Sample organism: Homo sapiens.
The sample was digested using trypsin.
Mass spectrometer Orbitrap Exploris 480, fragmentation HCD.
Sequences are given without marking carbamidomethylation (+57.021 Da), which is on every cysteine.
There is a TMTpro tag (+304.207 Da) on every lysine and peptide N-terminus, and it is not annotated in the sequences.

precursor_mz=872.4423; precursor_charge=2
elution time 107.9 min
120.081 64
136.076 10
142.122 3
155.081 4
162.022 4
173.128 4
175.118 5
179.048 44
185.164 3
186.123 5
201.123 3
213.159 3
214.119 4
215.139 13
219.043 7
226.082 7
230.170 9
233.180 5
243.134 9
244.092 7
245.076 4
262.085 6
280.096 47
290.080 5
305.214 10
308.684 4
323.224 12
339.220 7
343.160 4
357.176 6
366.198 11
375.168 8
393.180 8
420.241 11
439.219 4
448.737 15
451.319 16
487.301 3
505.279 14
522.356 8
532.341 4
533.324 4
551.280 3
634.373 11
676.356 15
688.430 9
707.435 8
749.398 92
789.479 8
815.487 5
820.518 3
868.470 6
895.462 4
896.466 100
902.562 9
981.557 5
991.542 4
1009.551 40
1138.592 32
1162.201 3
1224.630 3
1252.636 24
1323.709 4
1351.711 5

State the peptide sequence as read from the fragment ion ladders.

Precursor m/z 872.4423, charge 2+, neutral mass 1742.870 Da.

y series (read from the C-terminus; start 19.018, water plus a proton):
y1 179.048: +160.030 = C(+57.02)
y2 280.096: +101.048 = T
y3 393.180: +113.084 = L/I
From the end of the y ladder to the whole peptide (MH+): 1350.70 = a stretch that the mass alone does not identify

b series | from N-terminus | start H+ (1.007):
b1 420.241: +419.234 = D with the terminal +304.21
b2 533.324: +113.083 = L/I
b3 634.373: +101.049 = T
b4 749.398: +115.025 = D
b5 896.466: +147.068 = F
b6 1009.551: +113.085 = L/I
b7 1138.592: +129.041 = E
b8 1252.636: +114.044 = N
b9 1351.711: +99.075 = V
(MH+ - H2O) less the final b ion: 374.16 = a stretch that the mass alone does not identify

The matching peptide is DLTDFLENVLTC; 1742.872 Da is its calculated mass. Telling L from I takes more than these masses.

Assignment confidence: high, 99%
Annotated peaks:
m/z 120.081: immonium F
m/z 179.048: y1
m/z 185.164: int VL-CO
m/z 186.123: int NV-CO
m/z 213.159: int VL
m/z 214.119: int NV
m/z 215.139: int LT
m/z 226.082: int EN-H2O
m/z 243.134: int LE
m/z 244.092: int EN
m/z 262.085: y2-H2O
m/z 280.096: y2
m/z 305.214: tag ion
m/z 343.160: int ENV
m/z 357.176: int LEN
m/z 375.168: y3-H2O
m/z 393.180: y3
m/z 420.241: b1
m/z 533.324: b2
m/z 634.373: b3
m/z 749.398: b4
m/z 868.470: a5
m/z 896.466: b5
m/z 981.557: a6
m/z 991.542: b6-H2O
m/z 1009.551: b6
m/z 1138.592: b7
m/z 1252.636: b8
m/z 1323.709: a9
m/z 1351.711: b9